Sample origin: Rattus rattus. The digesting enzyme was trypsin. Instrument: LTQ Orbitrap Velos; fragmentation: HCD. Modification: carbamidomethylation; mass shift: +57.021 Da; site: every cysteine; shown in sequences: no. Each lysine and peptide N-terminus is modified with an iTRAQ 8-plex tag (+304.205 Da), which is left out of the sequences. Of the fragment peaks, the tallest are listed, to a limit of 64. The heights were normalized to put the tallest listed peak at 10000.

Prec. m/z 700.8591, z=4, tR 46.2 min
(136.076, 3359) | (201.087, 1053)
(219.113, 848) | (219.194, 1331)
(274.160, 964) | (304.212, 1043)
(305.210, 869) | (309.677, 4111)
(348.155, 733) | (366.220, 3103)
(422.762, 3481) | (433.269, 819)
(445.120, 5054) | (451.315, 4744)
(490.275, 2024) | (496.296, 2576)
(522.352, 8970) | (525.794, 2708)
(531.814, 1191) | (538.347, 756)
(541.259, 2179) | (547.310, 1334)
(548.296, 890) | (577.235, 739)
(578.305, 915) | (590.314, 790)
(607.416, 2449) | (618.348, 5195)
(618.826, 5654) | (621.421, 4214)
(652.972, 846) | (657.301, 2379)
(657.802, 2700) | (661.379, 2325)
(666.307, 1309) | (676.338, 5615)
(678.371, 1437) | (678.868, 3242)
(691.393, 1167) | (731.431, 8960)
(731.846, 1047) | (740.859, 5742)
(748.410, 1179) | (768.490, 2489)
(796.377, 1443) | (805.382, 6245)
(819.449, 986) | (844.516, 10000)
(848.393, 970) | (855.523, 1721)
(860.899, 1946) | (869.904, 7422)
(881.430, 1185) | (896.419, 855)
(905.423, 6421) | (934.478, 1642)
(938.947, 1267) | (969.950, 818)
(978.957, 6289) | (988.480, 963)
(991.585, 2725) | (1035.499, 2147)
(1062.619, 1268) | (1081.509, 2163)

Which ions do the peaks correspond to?
607.416 y(2); 304.212 y(2)++; 490.275 y(6)++; 525.794 y(7)++; 590.314 y(8)++; 618.826 y(9)++; 676.338 y(10)++; 740.859 y(11)++; 805.382 y(12)++; 869.904 y(13)++; 905.423 y(14)++; 978.957 y(15)++; 652.972 y(15)+++; 1035.499 y(16)++; 433.269 b(1); 547.310 b(2); 618.348 b(3); 731.431 b(4); 844.516 b(5); 991.585 b(6); 1062.619 b(7); 796.377 y(12)-H2O++; 860.899 y(13)-H2O++; 896.419 y(14)-H2O++; 969.950 y(15)-H2O++; 201.087 int AE; 219.113 int FA; 348.155 int FAE; 748.410 int AEDK; 305.210 cleaved tag

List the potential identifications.
#1 QNALLFAEEEDGEAGAEDKR, 99%

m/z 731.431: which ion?
The ion b(4) gives the peak at m/z 731.431; it corresponds to the first 4 residues (QNAL), charge 1+.

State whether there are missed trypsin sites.
The enzyme failed to cut after K19, giving a count of 1.

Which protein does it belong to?
Neurosecretory protein VGF (Vgf, P20156, Rattus norvegicus), residues 403 to 422.